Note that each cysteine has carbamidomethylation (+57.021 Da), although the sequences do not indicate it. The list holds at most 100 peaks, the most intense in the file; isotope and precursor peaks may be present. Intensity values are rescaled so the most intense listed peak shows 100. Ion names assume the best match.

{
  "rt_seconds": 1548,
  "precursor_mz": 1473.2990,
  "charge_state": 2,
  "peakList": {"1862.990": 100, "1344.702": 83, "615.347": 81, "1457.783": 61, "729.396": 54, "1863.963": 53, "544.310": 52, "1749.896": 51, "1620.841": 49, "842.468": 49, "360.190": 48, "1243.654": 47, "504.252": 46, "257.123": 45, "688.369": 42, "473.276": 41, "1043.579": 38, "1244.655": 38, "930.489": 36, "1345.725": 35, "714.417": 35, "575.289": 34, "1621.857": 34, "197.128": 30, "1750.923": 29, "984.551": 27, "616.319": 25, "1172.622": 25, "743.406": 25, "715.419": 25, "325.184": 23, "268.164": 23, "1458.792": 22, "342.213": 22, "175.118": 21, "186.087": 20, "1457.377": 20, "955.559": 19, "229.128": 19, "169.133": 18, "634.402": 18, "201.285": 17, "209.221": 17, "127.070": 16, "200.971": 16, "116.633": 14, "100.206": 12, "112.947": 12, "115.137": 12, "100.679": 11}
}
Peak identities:
  175.118 y1
  504.252 y5
  575.289 y6
  688.369 y7
  930.489 y9
  1043.579 y10
  1172.622 y11
  1243.654 y12
  1344.702 y13
  1457.783 y14
  1620.841 y15
  1749.896 y16
  1862.990 y17
  729.396 b8
  842.468 b9
  984.551 b11
  169.133 PV-CO internal
  186.087 NA internal
  197.128 PV internal
  257.123 GAGA internal
  268.164 APV internal
  325.184 GAPV internal
  360.190 PVY internal
  473.276 PVYL internal
  544.310 PVYLA internal
  615.347 PVYLAA internal
  1244.655 y12 isotope
  1458.792 y14 isotope
  1621.857 y15 isotope
Best candidate: IGAGAPVYLAAVLEYLTAEILELAGNASR
Assignment confidence: 99%
Mods: none
Precursor error: -2.6 ppm
Bond coverage: 16 of 28
Protein's organism: Homo sapiens
Precursor neutral mass: 2944.583 Da
Order taken from the database: I1-Y8, L21-E22, G25-S28

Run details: Organism(s): Homo sapiens. Digestion: trypsin. Data acquired on Orbitrap Fusion Lumos.